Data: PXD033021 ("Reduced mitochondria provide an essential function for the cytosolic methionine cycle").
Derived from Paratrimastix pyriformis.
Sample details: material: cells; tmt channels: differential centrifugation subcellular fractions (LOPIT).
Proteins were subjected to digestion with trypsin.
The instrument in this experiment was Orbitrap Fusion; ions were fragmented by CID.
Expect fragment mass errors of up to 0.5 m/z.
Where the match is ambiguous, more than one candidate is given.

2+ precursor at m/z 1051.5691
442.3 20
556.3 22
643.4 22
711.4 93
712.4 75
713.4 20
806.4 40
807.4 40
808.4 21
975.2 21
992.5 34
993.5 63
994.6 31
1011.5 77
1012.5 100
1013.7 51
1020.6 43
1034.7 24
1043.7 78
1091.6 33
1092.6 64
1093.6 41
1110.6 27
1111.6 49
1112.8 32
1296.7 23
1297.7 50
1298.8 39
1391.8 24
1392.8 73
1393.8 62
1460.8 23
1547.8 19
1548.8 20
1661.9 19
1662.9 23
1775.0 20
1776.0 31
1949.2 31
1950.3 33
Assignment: [TMT6plex]-VLNSYWVGQDSTFK[TMT6plex]
Confidence: firm
Not ruled out: nothing close
Elemental formula: C92[13C]8H150N20[15N]2O27
Theoretical neutral mass: 2101.1250 Da
Error: -0.6 ppm
Intensity explained: 27%
Protein match: Ribosomal protein L15 (PAPYR_7334, A0ABQ8UDB3)
Residues: 113-126
Taxon: Paratrimastix pyriformis
Measured neutral mass: 2101.124 Da
Annotated peaks: y4 = 711.4; y7 = 1011.5; y8 = 1110.6; y9 = 1296.7; b2 = 442.3; b3 = 556.3; b4 = 643.4; b5 = 806.4; b6 = 992.5; b7 = 1091.6; b10 = 1391.8; b11-H2O = 1460.8